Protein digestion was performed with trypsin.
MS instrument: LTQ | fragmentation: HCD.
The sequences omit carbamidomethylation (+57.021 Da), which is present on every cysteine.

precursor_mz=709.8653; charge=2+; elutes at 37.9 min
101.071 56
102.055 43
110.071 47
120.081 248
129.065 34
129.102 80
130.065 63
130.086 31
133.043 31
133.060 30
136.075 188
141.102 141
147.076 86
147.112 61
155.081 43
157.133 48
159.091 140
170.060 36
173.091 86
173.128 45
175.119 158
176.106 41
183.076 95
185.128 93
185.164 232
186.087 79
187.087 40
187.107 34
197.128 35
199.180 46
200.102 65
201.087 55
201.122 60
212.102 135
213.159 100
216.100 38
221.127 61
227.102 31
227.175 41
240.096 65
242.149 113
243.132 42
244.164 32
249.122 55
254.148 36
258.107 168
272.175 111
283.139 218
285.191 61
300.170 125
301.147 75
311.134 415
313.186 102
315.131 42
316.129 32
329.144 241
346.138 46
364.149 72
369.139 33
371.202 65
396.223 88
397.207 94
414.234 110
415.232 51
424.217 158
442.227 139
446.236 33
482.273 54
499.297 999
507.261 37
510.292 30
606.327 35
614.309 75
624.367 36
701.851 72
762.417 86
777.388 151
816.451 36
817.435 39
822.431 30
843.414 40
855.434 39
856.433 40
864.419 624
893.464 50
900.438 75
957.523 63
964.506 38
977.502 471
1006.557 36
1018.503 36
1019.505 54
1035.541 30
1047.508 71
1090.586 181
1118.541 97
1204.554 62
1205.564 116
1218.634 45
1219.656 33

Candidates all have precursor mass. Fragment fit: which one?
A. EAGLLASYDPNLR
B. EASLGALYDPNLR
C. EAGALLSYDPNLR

EAGALLSYDPNLR, listed as C. Matches (b and y ions) = 7 for A, 5 for B and 11 for C.

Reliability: very strong
Matched peaks:
y1 175.119
y4 499.297
y6 777.388
y7 864.419
y8 977.502
y9 1090.586
y11 1218.634
b2 201.087
b3 258.107
b4 329.144
b5 442.227
y4-NH3 482.273
b2-H2O 183.076
b3-H2O 240.096
b4-H2O 311.134
b5-H2O 424.217
a1 102.055
a2 173.091
a5 414.234
AG-CO internal 101.071
AG internal 129.065
AL-CO internal 157.133
LS-CO internal 173.128
AL internal 185.128
LL-CO internal 199.180
AGA internal 200.102
LS internal 201.122
PN internal 212.102
LL internal 227.175
GAL internal 242.149
AGAL internal 313.186
Y immonium 136.075